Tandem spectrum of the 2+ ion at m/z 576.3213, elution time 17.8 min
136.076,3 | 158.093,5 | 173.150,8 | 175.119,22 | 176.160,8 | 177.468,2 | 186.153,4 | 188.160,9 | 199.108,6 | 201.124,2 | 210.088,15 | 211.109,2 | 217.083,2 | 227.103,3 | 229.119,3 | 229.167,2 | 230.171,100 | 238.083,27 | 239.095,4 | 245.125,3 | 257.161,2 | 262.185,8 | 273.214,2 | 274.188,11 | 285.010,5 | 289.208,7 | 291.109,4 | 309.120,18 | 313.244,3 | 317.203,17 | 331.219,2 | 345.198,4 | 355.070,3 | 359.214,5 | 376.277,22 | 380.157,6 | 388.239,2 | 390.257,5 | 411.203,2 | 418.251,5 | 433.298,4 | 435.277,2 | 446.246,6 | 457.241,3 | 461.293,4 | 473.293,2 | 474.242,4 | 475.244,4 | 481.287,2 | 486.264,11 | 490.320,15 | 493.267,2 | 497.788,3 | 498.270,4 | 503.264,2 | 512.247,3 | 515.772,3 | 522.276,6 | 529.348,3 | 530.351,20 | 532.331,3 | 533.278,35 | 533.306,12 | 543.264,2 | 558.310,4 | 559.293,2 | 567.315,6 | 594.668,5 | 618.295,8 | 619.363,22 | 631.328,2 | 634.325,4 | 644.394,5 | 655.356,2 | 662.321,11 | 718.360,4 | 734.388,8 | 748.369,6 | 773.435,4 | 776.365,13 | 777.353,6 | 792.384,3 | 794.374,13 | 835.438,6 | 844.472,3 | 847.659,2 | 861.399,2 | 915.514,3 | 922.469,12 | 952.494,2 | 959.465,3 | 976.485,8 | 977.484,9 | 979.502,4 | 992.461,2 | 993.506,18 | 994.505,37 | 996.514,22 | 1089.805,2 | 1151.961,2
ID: (tmt)-ESSEGGK(tmt)
Probability: 98%
Mods: a TMT 6/10/11-plex tag on the N-terminus and a TMT 6/10/11-plex tag on K7
Error: +3.9 ppm
Intensity explained: 33%
Protein: Chromodomain-helicase-DNA-binding protein 6 (Chd6, A3KFM7)
Residues: 2001-2007
Taxon: Mus musculus
Residues whose order the peaks leave open: none
Peak assignments: tag ion = 230.17, a1 = 331.22, b1 = 359.21, y1 = 376.28, a2 = 418.25, y2 = 433.30, b2 = 446.25, y3-NH3 = 473.29, y3 = 490.32, b3 = 533.28, precursor-H2O++ = 567.32, y4 = 619.36, a4 = 634.33, b4 = 662.32, a6 = 748.37, b6 = 776.37

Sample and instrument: Organism: Mus musculus. Recorded for this sample: material: spinal cord, Triton X-100 insoluble fraction; extract: 0.5% Triton X-100 insoluble fraction. The protease used was trypsin. Recorded on Orbitrap Fusion Lumos.